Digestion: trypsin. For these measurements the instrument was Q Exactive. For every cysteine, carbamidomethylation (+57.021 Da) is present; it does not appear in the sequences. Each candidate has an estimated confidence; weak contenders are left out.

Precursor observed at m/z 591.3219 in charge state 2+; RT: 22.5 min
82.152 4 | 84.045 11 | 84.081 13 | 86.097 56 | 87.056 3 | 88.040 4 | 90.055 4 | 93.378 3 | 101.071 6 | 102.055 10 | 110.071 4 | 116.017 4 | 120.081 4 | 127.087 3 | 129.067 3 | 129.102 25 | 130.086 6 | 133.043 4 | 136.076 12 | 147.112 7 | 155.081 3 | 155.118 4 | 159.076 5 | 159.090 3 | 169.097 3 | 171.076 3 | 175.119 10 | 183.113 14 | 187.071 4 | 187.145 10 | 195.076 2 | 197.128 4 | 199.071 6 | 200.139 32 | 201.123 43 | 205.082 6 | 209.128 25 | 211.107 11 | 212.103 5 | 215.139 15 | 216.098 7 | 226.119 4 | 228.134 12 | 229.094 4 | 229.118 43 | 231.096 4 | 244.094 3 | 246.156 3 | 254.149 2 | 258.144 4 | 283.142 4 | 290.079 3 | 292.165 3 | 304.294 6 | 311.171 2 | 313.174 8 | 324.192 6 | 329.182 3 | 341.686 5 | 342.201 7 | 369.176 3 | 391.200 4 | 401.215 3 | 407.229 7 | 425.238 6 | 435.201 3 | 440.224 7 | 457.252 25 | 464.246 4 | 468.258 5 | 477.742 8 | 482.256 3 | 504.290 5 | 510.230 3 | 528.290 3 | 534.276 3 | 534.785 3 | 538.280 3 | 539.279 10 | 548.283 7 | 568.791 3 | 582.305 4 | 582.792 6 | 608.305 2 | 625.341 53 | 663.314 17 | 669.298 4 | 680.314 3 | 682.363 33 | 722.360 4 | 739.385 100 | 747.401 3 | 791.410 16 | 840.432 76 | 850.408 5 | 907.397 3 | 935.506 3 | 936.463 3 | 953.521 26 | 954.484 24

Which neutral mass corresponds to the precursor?
By the relation M = (m/z − 1.00728) × 2, M is 1180.629 Da.

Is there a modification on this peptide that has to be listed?
Nope.

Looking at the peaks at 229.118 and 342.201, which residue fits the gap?
Gap: 113.083 | Match: leucine or isoleucine (L/I) | Residue mass: 113.084

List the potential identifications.
EVLTGGPAPNAR
Assignment confidence: near certain

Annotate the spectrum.
imm E-H2O 84.045 | imm L/I 86.097 | imm N 87.056 | a1 102.055 | int. GP-CO 127.087 | int. GP 155.081 | int. TG 159.076 | int. PA 169.097 | y1 175.119 | int. LT-CO 187.145 | int. LT-H2O 197.128 | a2 201.123 | b2-H2O 211.107 | int. PN 212.103 | int. LT 215.139 | int. TGG 216.098 | int. GPA 226.119 | b2 229.118 | y2 246.156 | int. APN 283.142 | y6^2+ 313.174 | b3-H2O 324.192 | int. LTGG 329.182 | y7^2+ 341.686 | b3 342.201 | b4-H2O 425.238 | y4-NH3 440.224 | y4 457.252 | y10-H2O^2+ 468.258 | b5-H2O 482.256 | y5 528.290 | b6-H2O 539.279 | y6 625.341 | y7 682.363 | y8-NH3 722.360 | y8 739.385 | y9 840.432 | y10-H2O 935.506 | y10 953.521
Probable co-eluting peptide: NLYKDLCQK [z=2] - y1 147.112 | b2 228.134 | b3 391.200 | y3 435.201 | y4 548.283 | y5 663.314 | b6 747.401 | y6 791.410